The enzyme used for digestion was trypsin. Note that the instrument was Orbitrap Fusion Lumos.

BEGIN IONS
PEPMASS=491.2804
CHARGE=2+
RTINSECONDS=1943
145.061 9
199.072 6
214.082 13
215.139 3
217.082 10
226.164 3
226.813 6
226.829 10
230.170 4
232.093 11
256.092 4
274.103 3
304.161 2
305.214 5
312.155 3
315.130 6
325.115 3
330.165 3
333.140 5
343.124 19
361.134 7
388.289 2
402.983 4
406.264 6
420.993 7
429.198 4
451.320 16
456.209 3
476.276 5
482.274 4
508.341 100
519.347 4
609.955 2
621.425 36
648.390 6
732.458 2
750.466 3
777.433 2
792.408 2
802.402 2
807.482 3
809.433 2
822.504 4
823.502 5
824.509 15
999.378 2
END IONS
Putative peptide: SGSELGK(tmtpro) (0.98)
PTMs: a TMTpro tag on K7 | Formula: C35[13C]7H73N9[15N]2O15 | Error: -0.1 ppm | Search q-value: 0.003 | Observed mass: 980.546 Da
Ions assigned:
mz,ion
145.061,b2
199.072,internal SE-18
214.082,b3-18
217.082,internal SE
232.093,b3
256.092,internal GSE-18
274.103,internal GSE
305.214,cleaved tag
312.155,internal SEL-18
330.165,internal SEL
333.140,a4
343.124,b4-18
361.134,b4
451.320,y1
456.209,b5-18
482.274,precursor-18^2
508.341,y2
621.425,y3
732.458,y4-18
750.466,y4